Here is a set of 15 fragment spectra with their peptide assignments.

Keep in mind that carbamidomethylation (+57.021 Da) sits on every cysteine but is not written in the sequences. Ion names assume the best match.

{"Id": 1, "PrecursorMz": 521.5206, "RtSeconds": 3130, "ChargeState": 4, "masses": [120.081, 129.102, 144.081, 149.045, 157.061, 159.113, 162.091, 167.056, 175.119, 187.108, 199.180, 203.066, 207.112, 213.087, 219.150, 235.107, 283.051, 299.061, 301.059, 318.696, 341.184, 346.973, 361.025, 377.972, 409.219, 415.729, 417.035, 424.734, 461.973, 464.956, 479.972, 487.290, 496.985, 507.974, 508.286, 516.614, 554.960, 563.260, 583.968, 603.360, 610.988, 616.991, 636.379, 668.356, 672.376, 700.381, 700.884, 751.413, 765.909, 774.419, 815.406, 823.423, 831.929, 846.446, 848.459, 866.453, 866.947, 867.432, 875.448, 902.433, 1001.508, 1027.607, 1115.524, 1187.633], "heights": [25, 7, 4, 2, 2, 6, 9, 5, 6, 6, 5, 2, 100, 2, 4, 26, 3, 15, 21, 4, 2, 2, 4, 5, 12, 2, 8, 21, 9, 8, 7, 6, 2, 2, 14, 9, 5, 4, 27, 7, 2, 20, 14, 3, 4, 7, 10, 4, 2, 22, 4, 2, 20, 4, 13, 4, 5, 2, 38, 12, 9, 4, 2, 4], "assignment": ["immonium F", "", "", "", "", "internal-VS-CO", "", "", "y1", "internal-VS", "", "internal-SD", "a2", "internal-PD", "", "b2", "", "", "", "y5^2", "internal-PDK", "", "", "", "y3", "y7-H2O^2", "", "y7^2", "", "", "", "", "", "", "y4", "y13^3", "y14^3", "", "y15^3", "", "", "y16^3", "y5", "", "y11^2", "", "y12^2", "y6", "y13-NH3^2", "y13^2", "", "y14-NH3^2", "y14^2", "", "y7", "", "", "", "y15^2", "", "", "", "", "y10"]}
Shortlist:
1. SFVSDFGRPLEPDKVFSR: 0.99

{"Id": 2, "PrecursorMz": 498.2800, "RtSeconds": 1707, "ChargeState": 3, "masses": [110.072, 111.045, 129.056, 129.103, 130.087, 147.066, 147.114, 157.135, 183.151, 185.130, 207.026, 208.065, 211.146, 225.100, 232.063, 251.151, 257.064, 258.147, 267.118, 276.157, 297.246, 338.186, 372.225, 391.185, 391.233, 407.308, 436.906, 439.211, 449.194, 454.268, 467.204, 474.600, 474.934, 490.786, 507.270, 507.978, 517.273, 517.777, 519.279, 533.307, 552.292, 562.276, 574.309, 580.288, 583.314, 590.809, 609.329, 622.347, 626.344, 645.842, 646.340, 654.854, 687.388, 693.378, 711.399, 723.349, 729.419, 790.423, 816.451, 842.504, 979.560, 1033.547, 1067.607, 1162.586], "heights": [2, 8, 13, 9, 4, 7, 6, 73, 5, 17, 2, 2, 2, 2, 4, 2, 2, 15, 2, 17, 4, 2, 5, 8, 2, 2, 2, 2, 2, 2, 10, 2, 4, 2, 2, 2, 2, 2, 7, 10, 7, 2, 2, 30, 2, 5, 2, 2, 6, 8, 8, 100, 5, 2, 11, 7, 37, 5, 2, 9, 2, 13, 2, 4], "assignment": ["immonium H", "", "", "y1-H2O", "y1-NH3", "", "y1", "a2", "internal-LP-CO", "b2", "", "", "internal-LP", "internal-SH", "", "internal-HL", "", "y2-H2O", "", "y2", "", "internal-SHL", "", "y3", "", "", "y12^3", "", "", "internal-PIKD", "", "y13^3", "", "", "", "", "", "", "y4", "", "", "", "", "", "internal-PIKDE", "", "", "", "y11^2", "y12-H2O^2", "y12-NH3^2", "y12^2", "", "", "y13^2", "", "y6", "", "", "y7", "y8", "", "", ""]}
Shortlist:
1. ALGGQSHLPIKDEK: 0.99

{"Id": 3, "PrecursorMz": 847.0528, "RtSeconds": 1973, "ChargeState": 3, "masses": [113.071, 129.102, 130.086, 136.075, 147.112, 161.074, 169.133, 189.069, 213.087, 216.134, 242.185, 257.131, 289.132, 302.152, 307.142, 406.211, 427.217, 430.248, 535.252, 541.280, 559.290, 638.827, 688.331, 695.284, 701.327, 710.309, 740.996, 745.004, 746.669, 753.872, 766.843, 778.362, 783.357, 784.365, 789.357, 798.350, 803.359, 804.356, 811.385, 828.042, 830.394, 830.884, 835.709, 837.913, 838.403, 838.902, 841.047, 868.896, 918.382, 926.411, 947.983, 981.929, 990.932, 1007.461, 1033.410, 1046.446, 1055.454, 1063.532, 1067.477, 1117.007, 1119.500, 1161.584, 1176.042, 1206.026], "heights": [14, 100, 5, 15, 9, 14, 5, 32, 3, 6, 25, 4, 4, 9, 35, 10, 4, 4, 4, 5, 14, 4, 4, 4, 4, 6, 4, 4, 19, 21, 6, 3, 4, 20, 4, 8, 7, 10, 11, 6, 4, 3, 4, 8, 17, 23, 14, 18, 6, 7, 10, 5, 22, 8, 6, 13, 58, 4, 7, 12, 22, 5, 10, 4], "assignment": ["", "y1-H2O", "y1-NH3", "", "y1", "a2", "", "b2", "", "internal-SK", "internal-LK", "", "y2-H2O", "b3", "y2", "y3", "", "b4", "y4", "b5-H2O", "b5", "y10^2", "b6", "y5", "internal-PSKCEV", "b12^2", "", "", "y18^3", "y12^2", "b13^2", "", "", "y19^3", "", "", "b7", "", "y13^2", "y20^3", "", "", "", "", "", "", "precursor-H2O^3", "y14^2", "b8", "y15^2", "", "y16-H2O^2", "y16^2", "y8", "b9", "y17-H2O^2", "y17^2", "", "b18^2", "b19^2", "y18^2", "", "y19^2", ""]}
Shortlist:
1. GMLKEEDDDTERLPSKCEVCK: 0.99

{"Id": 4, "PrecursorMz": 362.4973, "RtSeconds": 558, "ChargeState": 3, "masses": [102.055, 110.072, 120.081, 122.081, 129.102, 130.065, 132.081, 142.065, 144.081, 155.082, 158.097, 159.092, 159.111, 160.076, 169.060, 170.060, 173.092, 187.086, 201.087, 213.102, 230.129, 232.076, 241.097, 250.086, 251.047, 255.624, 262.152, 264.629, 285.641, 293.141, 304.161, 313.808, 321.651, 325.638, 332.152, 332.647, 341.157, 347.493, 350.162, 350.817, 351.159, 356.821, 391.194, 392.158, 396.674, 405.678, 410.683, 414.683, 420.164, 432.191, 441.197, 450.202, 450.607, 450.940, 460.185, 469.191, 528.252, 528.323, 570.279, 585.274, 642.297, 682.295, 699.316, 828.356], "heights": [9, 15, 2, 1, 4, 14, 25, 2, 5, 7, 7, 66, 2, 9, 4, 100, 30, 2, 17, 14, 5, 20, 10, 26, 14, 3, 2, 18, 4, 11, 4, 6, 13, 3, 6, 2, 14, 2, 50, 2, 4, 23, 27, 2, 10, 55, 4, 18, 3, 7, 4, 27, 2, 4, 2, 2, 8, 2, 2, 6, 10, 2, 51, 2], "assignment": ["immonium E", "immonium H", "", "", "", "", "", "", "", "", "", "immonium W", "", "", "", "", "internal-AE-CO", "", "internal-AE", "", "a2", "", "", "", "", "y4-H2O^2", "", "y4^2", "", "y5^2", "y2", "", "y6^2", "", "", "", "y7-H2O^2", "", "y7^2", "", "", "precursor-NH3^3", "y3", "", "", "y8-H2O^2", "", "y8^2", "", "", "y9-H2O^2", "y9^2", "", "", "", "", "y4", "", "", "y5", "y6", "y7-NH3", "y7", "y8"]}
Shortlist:
1. WAEGGGHSRE: 0.99

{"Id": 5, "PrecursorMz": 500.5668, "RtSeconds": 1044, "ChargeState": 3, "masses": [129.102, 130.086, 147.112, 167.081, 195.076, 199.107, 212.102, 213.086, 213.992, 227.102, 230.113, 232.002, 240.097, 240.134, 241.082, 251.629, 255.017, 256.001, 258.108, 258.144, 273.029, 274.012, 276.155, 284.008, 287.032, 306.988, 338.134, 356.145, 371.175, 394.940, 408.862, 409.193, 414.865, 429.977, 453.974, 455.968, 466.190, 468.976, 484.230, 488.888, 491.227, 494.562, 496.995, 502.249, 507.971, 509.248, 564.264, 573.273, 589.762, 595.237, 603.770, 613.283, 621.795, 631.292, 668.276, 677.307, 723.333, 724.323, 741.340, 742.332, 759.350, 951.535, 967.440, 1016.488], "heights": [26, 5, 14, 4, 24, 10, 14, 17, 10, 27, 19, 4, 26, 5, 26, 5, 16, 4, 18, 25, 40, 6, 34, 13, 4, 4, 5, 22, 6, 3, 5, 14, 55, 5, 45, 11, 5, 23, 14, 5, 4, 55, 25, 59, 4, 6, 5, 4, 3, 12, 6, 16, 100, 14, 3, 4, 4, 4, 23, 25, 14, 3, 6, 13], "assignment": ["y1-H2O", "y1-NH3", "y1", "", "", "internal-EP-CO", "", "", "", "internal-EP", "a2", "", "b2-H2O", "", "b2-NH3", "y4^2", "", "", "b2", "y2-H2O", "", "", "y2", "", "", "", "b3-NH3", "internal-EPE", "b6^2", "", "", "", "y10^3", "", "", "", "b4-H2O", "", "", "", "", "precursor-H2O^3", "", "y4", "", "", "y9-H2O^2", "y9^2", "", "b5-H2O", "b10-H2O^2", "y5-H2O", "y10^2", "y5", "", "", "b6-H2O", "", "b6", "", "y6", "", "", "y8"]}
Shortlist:
1. QEPEEKQEPEEK: 0.99

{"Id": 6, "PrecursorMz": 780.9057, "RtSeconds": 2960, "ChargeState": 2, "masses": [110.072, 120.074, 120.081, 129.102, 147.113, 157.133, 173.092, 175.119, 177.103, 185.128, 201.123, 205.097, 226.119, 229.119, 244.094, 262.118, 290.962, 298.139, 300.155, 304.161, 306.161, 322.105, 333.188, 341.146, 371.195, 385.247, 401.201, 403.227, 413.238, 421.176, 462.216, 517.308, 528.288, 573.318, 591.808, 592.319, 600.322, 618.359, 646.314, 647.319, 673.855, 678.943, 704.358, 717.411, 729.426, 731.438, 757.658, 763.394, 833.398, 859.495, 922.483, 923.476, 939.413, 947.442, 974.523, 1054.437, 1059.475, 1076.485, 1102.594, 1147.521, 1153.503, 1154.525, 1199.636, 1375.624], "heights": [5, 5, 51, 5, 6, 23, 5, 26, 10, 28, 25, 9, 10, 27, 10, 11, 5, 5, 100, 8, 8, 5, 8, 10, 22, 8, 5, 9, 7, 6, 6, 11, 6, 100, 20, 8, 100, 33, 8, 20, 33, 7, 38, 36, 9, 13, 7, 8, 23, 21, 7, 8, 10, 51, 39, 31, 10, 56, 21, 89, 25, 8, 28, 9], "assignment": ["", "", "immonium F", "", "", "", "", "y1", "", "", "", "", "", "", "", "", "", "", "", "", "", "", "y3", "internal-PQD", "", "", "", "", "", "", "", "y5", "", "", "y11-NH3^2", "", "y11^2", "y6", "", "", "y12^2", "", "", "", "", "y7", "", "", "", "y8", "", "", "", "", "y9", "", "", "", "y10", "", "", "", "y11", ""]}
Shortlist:
1. VDFPQDQLTALTGR: 0.90

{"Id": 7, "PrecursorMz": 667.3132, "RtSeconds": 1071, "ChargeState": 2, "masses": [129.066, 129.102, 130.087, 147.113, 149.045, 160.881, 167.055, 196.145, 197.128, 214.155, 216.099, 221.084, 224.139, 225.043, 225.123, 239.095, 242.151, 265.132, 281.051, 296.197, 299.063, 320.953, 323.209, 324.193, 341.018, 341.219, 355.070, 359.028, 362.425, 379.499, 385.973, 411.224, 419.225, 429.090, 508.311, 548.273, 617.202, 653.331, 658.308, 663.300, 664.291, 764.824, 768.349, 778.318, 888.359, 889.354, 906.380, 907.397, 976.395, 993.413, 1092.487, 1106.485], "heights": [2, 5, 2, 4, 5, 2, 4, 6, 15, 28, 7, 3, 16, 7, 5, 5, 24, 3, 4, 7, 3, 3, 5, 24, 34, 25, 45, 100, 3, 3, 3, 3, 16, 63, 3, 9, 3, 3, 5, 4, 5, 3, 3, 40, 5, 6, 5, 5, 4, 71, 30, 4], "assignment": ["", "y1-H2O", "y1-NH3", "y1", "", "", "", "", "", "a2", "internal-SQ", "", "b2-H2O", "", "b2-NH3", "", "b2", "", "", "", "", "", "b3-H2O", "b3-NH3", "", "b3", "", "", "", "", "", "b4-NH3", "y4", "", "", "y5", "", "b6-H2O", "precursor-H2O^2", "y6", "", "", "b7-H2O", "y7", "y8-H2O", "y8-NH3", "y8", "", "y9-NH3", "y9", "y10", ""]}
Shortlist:
1. QLVSQDDESGQK: 0.99

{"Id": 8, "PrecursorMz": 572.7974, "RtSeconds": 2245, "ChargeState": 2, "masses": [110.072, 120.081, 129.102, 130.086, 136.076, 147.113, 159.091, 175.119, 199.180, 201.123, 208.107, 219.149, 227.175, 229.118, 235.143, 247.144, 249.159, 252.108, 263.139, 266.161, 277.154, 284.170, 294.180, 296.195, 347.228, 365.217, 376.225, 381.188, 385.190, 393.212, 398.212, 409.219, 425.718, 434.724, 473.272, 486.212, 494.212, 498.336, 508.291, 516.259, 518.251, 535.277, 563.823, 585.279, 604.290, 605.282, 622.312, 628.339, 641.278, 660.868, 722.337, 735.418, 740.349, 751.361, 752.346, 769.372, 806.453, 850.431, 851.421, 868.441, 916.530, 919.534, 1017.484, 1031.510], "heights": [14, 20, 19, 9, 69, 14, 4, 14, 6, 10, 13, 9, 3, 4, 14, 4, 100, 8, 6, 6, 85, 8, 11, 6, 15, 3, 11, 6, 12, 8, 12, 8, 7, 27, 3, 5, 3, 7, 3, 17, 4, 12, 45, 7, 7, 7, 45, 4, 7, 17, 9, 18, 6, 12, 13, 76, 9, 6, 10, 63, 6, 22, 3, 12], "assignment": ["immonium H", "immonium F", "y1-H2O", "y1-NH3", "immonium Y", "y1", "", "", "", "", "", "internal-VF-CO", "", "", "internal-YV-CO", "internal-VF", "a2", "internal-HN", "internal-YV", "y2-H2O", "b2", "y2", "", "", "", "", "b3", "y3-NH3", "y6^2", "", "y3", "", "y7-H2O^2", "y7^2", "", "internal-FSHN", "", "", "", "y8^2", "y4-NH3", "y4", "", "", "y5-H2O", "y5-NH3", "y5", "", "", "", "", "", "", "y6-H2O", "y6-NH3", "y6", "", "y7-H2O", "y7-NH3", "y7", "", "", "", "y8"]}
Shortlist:
1. LYVFSHNHK: 0.99

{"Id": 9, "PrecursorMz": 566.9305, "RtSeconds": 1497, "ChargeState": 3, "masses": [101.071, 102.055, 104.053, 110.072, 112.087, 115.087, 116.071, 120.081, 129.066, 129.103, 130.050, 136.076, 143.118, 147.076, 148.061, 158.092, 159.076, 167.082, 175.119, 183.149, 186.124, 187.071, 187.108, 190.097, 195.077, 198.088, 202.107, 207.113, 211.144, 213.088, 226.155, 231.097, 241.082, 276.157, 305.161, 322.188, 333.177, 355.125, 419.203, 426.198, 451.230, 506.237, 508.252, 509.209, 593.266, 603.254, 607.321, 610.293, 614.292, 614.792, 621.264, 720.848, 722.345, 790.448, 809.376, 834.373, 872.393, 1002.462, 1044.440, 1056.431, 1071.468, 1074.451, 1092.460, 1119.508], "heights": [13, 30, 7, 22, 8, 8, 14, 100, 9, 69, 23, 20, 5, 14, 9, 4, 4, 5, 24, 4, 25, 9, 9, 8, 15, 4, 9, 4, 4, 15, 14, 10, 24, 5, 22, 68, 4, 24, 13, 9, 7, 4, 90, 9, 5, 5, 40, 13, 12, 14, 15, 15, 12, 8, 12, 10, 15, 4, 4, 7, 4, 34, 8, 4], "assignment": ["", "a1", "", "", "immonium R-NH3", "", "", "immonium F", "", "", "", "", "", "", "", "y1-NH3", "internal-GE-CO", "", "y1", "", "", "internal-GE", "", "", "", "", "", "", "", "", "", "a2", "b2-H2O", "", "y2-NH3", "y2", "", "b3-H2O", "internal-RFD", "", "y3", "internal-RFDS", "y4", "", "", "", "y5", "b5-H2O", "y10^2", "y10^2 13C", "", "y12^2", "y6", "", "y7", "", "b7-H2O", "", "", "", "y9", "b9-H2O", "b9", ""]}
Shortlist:
1. EENVRFDSDVGEFR: 0.99

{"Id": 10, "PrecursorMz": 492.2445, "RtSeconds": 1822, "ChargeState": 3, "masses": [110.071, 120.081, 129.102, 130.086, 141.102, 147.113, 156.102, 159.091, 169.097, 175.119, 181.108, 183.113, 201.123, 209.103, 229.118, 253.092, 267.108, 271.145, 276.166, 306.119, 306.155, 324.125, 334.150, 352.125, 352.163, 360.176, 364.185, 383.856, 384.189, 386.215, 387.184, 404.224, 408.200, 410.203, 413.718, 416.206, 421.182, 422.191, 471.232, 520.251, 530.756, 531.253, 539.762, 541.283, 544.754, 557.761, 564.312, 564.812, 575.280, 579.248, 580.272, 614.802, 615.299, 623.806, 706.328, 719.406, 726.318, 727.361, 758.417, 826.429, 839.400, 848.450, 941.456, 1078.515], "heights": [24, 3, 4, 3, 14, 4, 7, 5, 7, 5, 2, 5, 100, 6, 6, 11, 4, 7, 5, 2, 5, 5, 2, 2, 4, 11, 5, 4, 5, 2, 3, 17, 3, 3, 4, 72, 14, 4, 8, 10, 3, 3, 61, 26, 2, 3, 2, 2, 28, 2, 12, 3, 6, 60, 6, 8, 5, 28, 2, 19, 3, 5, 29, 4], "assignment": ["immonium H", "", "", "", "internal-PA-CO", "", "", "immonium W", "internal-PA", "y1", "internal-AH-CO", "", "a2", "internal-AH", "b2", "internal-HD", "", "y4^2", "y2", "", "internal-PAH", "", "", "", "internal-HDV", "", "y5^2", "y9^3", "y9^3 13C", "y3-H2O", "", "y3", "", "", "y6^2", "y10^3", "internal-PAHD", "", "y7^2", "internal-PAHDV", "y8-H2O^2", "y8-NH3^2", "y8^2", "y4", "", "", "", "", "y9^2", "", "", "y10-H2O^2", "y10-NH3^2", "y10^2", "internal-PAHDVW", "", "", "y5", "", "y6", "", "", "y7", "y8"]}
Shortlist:
1. DIPAHDVWHQTR: 0.99

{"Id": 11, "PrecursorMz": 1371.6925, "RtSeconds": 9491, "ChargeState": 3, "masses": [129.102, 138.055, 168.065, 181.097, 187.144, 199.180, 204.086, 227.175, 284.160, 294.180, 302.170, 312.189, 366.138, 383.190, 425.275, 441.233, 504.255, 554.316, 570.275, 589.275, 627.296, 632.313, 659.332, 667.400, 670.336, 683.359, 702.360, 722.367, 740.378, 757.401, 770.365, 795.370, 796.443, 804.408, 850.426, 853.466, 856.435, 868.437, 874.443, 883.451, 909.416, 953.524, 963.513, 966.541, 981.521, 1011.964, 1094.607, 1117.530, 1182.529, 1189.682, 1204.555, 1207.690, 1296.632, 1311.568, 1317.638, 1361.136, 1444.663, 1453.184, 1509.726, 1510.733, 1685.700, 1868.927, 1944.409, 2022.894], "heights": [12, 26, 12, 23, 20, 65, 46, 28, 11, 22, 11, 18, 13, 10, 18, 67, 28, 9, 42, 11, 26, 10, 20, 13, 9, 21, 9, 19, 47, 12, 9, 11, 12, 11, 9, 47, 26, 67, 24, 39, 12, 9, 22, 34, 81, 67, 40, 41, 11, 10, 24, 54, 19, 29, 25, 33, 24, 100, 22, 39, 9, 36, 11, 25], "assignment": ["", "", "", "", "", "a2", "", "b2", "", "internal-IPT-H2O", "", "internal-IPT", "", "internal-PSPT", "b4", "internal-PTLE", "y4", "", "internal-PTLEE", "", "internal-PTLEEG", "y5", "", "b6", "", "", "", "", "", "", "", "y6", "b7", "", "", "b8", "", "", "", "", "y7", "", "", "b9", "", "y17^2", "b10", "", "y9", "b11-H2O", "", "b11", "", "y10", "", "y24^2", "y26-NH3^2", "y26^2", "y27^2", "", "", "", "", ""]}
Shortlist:
1. IIPTLEEGLQLPSPTATSQLPLESDAVECLNYQHYKG at M+1: 0.90

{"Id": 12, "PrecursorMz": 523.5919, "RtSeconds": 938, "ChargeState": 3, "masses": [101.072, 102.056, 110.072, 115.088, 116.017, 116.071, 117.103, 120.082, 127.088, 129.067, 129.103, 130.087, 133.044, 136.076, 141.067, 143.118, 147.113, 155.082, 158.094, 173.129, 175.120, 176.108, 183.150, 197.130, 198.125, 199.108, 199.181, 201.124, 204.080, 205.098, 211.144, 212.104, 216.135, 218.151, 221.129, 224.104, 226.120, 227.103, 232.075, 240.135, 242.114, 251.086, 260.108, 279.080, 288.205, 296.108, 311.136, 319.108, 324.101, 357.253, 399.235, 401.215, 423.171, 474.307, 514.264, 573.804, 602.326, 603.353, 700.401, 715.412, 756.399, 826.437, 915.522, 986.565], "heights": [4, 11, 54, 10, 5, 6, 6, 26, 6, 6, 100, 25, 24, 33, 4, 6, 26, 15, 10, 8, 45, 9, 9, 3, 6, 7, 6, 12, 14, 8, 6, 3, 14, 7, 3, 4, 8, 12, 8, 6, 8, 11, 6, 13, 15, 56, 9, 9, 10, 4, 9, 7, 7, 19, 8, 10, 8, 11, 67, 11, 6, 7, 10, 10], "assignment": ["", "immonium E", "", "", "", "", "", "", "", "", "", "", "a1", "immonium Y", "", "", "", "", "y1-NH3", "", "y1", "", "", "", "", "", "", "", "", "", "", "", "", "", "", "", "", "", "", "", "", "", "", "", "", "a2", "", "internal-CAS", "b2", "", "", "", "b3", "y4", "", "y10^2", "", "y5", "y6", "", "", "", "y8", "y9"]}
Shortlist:
1. CYVCASKPEVTVR: 0.99

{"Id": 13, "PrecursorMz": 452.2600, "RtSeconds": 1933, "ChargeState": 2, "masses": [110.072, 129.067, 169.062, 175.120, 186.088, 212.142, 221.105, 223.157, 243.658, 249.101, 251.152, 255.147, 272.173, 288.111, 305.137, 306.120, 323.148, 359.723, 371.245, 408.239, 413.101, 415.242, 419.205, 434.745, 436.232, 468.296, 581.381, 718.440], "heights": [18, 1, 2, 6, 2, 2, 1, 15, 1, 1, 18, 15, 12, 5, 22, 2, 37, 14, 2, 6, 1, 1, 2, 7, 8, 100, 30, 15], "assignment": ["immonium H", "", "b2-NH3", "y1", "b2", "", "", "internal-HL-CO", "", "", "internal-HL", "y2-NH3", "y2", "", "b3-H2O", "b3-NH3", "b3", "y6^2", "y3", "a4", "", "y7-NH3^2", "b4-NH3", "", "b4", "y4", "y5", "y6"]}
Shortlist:
1. GQHLPVPR: 0.90

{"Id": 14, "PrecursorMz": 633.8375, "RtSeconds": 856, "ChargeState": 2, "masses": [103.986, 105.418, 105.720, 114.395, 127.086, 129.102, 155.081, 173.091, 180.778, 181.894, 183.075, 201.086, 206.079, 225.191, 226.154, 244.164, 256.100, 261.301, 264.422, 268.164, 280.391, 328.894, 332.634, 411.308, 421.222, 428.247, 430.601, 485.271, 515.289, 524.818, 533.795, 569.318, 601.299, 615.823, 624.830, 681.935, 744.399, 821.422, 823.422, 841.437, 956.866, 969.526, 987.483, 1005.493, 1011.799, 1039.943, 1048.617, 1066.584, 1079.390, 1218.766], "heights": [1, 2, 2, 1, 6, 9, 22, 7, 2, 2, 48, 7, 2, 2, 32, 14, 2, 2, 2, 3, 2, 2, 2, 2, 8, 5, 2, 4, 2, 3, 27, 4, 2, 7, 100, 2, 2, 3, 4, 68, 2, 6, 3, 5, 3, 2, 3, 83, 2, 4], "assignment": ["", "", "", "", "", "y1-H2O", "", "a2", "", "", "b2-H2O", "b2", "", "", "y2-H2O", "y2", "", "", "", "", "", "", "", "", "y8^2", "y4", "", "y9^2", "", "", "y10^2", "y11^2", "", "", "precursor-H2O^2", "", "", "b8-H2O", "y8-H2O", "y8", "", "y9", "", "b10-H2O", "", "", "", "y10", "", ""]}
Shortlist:
1. [Acetyl]-SAPKPQTSPSPK: 0.99

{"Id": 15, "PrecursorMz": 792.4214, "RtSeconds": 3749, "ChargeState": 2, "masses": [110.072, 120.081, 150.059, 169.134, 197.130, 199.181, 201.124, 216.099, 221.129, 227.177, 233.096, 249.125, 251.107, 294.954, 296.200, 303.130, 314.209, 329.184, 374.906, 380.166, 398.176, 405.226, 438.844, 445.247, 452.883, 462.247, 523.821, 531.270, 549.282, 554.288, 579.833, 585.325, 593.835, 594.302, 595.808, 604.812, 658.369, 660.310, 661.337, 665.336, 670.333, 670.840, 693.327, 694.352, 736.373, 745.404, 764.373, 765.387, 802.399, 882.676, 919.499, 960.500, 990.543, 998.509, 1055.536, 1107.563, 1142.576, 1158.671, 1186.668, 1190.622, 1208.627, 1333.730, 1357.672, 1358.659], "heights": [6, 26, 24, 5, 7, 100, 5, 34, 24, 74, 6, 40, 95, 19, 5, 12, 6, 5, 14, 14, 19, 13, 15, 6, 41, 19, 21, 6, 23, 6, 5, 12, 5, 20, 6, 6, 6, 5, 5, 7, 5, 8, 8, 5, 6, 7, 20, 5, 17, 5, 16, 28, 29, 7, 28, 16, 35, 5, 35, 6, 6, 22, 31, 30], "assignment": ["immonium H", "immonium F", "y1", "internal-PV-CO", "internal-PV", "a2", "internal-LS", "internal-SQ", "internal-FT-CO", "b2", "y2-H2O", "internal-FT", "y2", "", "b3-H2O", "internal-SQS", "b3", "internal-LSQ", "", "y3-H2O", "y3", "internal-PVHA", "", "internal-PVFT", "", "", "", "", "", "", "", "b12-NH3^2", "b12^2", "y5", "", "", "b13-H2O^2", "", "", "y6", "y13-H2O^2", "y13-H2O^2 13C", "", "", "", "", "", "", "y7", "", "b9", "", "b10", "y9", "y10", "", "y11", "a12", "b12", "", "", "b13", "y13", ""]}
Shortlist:
1. LLSQSGPVHAPVFTM: 0.99

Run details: Organism: Homo sapiens. The technique used to fragment the peptides was HCD.